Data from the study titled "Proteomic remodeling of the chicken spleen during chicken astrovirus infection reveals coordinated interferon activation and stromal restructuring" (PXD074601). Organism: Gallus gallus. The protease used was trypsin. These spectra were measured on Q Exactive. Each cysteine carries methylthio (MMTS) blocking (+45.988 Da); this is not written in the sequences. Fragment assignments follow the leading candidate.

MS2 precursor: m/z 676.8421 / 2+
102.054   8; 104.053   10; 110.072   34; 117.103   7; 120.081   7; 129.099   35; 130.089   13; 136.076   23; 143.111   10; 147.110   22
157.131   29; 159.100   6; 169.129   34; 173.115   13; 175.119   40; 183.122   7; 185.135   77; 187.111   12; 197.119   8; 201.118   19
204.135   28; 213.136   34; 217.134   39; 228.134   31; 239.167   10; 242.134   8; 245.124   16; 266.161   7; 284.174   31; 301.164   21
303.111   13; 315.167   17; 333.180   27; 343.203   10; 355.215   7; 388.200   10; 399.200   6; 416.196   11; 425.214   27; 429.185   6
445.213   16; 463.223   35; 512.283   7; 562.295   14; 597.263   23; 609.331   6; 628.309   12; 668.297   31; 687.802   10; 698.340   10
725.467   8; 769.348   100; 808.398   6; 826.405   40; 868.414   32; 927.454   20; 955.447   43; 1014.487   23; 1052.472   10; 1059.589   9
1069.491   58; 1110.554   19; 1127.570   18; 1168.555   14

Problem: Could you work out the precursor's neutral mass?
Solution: 1351.670 Da. Working: subtract the proton mass 1.00728 from the m/z, then multiply by 2.

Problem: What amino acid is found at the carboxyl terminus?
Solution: R, that is, arginine.

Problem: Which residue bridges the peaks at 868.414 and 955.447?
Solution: gap=87.033; residue=serine (S); residue mass=87.032

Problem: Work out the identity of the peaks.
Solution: 175.119 -> y1 +R | 425.214 -> y3 +YS | 597.263 -> y5 +GD | 668.297 -> y6 +A | 769.348 -> y7 +T | 868.414 -> y8 +V | 955.447 -> y9 +S | 1069.491 -> y10 +N | 1168.555 -> y11 +V | 245.124 -> y2-NH3 | 1052.472 -> y10-NH3 | 157.131 -> a2 | 136.076 -> imm(Y)

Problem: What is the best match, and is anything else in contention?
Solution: LAVNSVTAGDYSR (high, 99%)

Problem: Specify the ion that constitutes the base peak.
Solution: mz=769.348; ion=y7; description=the last 7 residues (TAGDYSR), charge 1+

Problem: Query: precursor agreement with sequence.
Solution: The mass error is -2.6 ppm, as the calculated m/z is 676.8439.